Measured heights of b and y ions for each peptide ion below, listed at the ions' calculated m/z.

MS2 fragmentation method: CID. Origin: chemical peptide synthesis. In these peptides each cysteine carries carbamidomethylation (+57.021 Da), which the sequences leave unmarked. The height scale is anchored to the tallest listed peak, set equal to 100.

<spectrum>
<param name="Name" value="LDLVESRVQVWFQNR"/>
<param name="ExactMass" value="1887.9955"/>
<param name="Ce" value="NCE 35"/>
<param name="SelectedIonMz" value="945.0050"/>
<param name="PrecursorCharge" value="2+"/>
<mzs>564.289 660.352 750.368 813.446 830.950 849.437 912.515 977.495 1040.573 1076.564 1139.642 1325.721 1472.790 1714.891</mzs>
<intensities>2 22 5 3 100 2 3 4 2 5 4 3 1 1</intensities>
<ion>"y4" "y10++" "y5" "b7" "y13++" "y6" "b8" "y7" "b9" "y8" "b10" "b11" "b12" "b14"</ion>
</spectrum>

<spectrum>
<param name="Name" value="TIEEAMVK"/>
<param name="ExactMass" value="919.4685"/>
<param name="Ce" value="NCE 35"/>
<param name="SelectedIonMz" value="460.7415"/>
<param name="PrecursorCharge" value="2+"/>
<mzs>215.139 344.182 410.218 448.259 577.301 706.344 774.370</mzs>
<intensities>22 2 1 2 6 100 2</intensities>
<ion>"b2" "b3" "y7++" "y4" "y5" "y6" "b7"</ion>
</spectrum>

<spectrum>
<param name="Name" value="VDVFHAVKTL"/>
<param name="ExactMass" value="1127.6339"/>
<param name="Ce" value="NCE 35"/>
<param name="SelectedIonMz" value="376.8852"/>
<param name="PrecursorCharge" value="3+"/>
<mzs>215.103 233.150 299.653 334.708 361.245 408.242 448.753 457.777 460.313 499.277 515.290 531.350 669.336</mzs>
<intensities>12 2 2 6 3 8 7 54 1 1 100 3 1</intensities>
<ion>"b2" "y2" "b5++" "y6++" "y3" "y7++" "b8++" "y8++" "y4" "b9++" "y9++" "y5" "b6"</ion>
</spectrum>

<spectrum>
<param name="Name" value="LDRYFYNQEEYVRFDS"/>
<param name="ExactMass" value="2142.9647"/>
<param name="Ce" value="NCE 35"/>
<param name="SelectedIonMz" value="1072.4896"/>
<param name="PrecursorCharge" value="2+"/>
<mzs>385.219 524.246 550.762 623.315 695.351 786.378 810.870 858.414 880.384 888.921 915.421 958.434 962.455 972.457 1019.968 1044.463 1100.516 1172.522 1229.559 1286.565 1358.601 1449.628 1521.664 1596.697 1620.733 1759.760</mzs>
<intensities>2 2 3 3 2 7 4 2 2 6 9 52 2 3 100 3 2 1 6 2 8 2 2 2 2 3</intensities>
<ion>"b3" "y4" "b8++" "y5" "b5" "y6" "b12++" "b6" "y13++" "b13++" "y7" "y14++" "b14++" "b7" "b15++" "y8" "b8" "y9" "b9" "y10" "b10" "y11" "b11" "y12" "b12" "y13"</ion>
</spectrum>